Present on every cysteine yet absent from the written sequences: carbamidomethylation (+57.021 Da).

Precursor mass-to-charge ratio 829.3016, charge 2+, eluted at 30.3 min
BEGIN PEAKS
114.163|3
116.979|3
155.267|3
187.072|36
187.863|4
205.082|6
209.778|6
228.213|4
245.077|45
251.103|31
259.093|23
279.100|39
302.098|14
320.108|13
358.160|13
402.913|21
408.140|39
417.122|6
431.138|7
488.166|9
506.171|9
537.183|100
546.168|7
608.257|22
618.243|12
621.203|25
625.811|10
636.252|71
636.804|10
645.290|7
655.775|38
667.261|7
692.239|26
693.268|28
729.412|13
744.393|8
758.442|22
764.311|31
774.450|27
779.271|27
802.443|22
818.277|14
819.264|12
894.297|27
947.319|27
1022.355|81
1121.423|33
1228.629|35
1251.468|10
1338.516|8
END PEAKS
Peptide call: DYEEVGADSADGEDEG, 99%
Intensity explained: 73%
Bond coverage: 12 of 15
Protein match: Tubulin alpha-1C chain (TUBA1C, Q9BQE3)
Protein positions: 431-446
Protein's organism: Homo sapiens
Peak identities:
  537.183 b4+
  1022.355 y11+
  636.252 b5+
  245.077 internal-ED
  279.100 b2+
  408.140 b3+
  187.072 y2-H2O+
  1121.423 y12+
  764.311 b7+
  251.103 a2+
  693.268 b6+
  894.297 y9+
  779.271 y8+
  947.319 y10-H2O+
  692.239 y7+
  621.203 y6+
  259.093 internal-EE
  608.257 a5+
  302.098 y3-H2O+
  358.160 internal-EEV
  320.108 y3+
  618.243 b5-H2O+
  488.166 y5-H2O+
  506.171 y5+
  431.138 y4-H2O+
  205.082 y2+

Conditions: The sample was obtained from Homo sapiens. The method of fragmentation was HCD.